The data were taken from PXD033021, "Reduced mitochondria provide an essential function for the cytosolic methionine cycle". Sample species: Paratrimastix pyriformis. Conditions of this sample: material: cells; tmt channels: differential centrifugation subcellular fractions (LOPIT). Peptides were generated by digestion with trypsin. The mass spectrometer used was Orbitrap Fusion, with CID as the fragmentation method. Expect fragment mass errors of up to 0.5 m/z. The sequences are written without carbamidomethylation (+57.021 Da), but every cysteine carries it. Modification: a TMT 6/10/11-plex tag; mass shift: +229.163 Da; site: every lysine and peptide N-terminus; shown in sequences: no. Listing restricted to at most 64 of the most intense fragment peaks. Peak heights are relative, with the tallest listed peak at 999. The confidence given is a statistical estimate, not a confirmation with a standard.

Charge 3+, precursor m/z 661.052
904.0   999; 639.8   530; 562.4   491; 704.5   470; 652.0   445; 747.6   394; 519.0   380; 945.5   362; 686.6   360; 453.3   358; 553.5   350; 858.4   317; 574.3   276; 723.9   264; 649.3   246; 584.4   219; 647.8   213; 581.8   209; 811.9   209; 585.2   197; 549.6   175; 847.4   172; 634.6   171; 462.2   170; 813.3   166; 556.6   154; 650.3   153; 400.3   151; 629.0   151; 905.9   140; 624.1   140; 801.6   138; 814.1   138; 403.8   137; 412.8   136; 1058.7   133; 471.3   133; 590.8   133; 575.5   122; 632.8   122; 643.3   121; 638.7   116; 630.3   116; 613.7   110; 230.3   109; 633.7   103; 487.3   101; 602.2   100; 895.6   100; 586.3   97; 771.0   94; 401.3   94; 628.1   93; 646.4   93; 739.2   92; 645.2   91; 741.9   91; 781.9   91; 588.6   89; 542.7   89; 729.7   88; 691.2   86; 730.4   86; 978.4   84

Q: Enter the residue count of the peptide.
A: 17 residues long.

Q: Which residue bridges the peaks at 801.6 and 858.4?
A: Between the peaks lies a gap of 56.8, matching glycine (G), for which the residue mass is 57.0.

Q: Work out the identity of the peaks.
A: 487.3 = y4; 574.3 = y5 +S; 801.6 = y7 +NL; 858.4 = y8 +G; 945.5 = y9 +S; 1058.7 = y10 +L; 400.3 = b2 +GL; 412.8 = b6++; 519.0 = b8++ +VL; 562.4 = b9++ +S; 590.8 = b10++ +G; 704.5 = b12++ +NL; 811.9 = b14++ +SQ; 847.4 = b15++ +A; 904.0 = b16++ +I; 553.5 = b9-H2O++

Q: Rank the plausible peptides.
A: GLHSLSVLSGNLSQAIR (confidence 0.99)

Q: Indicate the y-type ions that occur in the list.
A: y4, y5, y7, y8, y9 and y10.